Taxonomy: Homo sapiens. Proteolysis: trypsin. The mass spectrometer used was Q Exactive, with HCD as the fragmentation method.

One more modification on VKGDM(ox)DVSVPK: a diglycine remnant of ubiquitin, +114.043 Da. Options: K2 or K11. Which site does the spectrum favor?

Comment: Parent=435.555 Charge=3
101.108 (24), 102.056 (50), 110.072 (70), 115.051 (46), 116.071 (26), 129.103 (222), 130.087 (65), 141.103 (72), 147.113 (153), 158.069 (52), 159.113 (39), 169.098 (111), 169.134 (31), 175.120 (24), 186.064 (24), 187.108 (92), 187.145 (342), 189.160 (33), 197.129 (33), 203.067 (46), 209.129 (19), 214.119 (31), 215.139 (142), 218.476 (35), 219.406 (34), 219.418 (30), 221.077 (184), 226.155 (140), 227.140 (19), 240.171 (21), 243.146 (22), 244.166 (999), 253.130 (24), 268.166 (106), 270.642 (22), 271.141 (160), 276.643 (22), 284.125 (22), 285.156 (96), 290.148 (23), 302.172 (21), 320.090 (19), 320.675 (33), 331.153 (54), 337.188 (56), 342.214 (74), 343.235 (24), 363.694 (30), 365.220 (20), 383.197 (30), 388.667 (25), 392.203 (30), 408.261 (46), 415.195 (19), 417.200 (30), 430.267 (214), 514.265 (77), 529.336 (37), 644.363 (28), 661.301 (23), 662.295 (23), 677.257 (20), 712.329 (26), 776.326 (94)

Take y1 at 147.113, y2 at 244.166 and y4 at 430.267: this evidence fits K2 and not K11. The modification is on K2: VK(gg)GDM(ox)DVSVPK.

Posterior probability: 99%
Peaks accounted for: 147.113 [y1] | 244.166 [y2] | 343.235 [y3] | 430.267 [y4] | 529.336 [y5] | 644.363 [y6] | 342.214 [b2] | 514.265 [b4] | 661.301 [b5] | 331.153 [b5 2+] | 776.326 [b6] | 388.667 [b6 2+] | 129.103 [y1-H2O] | 130.087 [y1-NH3] | 226.155 [y2-H2O] | 227.140 [y2-NH3] | 712.329 [b6-CH4SO] | 320.090 [int. GDM(ox)] | 415.195 [int. K(gg)GD] | 101.108 [imm K]